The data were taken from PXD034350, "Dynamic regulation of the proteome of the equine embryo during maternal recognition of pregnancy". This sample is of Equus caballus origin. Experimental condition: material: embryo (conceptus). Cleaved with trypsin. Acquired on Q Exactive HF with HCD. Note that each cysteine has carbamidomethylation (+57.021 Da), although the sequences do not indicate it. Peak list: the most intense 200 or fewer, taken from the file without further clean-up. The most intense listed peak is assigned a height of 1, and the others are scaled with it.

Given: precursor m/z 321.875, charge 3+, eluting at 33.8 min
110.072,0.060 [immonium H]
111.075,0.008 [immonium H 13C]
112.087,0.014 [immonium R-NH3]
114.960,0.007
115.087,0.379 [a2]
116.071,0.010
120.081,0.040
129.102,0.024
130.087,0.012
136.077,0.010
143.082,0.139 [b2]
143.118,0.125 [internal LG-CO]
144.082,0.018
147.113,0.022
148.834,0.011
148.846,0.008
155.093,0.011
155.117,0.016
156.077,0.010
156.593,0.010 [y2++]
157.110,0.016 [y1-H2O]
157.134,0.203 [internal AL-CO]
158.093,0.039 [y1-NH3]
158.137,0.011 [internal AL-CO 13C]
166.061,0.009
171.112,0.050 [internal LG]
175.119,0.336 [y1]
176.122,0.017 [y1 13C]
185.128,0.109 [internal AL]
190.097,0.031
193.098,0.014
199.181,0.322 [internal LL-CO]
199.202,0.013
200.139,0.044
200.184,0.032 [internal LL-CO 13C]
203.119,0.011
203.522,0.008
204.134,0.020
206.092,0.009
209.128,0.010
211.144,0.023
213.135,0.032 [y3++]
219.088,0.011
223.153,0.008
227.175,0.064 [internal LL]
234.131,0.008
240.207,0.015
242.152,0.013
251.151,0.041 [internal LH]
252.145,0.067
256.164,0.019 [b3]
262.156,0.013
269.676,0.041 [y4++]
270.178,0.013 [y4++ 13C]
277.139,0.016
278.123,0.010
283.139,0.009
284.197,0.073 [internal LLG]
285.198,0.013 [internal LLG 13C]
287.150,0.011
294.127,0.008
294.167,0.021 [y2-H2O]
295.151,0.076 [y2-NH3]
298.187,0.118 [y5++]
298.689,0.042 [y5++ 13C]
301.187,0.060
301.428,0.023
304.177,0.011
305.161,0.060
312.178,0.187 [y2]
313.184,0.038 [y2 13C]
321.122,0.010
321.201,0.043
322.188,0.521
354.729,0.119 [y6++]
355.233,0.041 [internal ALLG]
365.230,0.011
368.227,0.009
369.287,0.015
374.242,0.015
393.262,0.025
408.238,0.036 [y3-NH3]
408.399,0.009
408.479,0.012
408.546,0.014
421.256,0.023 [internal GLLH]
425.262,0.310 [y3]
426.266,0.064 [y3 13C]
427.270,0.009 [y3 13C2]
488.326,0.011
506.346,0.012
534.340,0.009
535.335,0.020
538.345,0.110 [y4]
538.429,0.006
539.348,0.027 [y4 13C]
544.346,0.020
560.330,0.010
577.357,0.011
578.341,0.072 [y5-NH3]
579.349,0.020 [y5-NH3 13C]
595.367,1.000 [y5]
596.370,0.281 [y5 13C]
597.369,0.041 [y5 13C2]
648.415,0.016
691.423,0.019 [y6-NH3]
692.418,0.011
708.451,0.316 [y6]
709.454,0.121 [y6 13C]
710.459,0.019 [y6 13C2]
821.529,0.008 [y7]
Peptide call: AALLGLLHR
Match confidence: very strong, 99%
Modified residues: none
Explained intensity: 77%
Bonds covered: 7 of 8
Order taken from the database: none